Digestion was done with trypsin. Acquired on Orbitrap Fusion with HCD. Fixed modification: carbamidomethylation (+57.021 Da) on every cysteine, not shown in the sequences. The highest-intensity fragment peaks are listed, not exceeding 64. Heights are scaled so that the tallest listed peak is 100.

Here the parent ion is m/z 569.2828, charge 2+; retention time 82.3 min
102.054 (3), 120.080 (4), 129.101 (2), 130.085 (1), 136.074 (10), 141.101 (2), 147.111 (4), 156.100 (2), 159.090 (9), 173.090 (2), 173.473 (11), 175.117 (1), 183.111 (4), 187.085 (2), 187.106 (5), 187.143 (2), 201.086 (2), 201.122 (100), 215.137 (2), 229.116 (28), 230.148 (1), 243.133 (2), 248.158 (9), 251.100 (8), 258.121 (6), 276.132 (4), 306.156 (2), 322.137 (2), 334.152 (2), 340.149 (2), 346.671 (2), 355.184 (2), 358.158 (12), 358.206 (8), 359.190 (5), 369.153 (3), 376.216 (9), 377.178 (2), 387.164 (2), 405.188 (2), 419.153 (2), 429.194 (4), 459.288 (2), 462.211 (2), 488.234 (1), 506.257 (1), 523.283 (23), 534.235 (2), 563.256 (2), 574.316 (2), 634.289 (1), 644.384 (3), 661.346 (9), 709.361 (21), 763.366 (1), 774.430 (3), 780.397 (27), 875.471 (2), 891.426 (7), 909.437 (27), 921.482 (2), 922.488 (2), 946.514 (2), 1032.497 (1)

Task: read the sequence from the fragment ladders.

The precursor ion at m/z 569.2828 carries charge 2+, so its neutral mass is 1136.551 Da.

With water plus a proton (19.018) as the starting point, the y ladder from the C-terminus reads:
y1 147.111: +128.093 = K
y2 248.158: +101.047 = T
y3 376.216: +128.058 = Q
y4 523.283: +147.067 = F
y5 709.361: +186.078 = W
y6 780.397: +71.036 = A
y7 909.437: +129.040 = E
End of the y ladder to MH+: 228.12 = possibly D + L/I, or E + V

With a proton (1.007) as the starting point, the b ladder from the N-terminus reads:
b2 229.116: +228.109 = possibly D + L/I, or E + V, or M + P
b3 358.158: +129.042 = E
b4 429.194: +71.036 = A

Reading, N- to C-terminus: [228.109]EAWFQTK (unresolved stretches are given as masses).

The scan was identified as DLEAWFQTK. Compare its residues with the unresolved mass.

Gap 228.109 -> DL (228.111)
Total: 1136.550 Da calculated, 1136.551 Da from the precursor.

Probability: 0.99
Annotation:
y1 147.111
y2 248.158
y3 376.216
y4 523.283
y5 709.361
y5 2+ 355.184
y6 780.397
y7 909.437
b2 229.116
b3 358.158
b4 429.194
y1-H2O 129.101
y1-NH3 130.085
y2-H2O 230.148
y3-H2O 358.206
y3-NH3 359.190
y4-NH3 506.257
y5-NH3 2+ 346.671
y6-NH3 763.366
y7-H2O 891.426
b3-H2O 340.149
a2 201.122
internal EA-CO 173.090
internal EA 201.086
internal LE-CO 215.137
internal LE 243.133
internal AW 258.121
internal FQ 276.132
internal WF-CO 306.156
internal WF 334.152
internal EAW-H2O 369.153
internal FQT 377.178
internal EAW 387.164
internal AWF 405.188
internal WFQ 462.211
internal WFQT 563.256
imm E 102.054
imm F 120.080
imm W 159.090
Likely also present: DYSAYYATISDLQAK, charge 3, m/z 570.27; its peaks: y4 459.288, y5 574.316, y6 661.346, y7 774.430, y8 875.471, y9 946.514